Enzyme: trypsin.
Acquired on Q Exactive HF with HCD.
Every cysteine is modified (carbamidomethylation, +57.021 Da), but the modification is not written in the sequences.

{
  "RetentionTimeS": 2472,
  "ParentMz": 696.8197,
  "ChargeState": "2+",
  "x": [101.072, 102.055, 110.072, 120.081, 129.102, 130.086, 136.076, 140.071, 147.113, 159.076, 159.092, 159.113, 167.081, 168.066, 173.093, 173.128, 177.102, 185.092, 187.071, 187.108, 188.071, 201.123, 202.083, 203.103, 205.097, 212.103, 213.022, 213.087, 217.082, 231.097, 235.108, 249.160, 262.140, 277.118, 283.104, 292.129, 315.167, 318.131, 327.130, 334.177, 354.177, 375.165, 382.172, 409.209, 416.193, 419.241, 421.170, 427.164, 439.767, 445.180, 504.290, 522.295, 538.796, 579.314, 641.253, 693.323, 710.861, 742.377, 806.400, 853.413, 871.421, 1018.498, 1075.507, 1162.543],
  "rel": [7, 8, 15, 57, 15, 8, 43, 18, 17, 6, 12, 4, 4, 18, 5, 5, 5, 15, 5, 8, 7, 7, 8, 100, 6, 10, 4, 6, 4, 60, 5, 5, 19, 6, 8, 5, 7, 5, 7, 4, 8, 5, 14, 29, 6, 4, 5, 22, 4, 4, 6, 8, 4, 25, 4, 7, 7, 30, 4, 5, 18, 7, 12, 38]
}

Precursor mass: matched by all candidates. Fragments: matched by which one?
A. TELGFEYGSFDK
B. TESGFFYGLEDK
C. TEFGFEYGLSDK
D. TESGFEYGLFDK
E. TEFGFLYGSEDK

D

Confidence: almost certain
Peak assignments: immonium E at 102.06 | immonium F at 120.08 | y1-H2O at 129.10 | y1-NH3 at 130.09 | immonium Y at 136.08 | y1 at 147.11 | internal GF-CO at 177.10 | a2 at 203.10 | internal GF at 205.10 | b2-H2O at 213.09 | internal ES at 217.08 | b2 at 231.10 | y2 at 262.14 | internal FE at 277.12 | internal SGF at 292.13 | b3 at 318.13 | internal YGL at 334.18 | y3 at 409.21 | internal ESGF at 421.17 | y4 at 522.30 | y5 at 579.31 | y6 at 742.38 | y7-H2O at 853.41 | y7 at 871.42 | y8 at 1018.50 | y9 at 1075.51 | y10 at 1162.54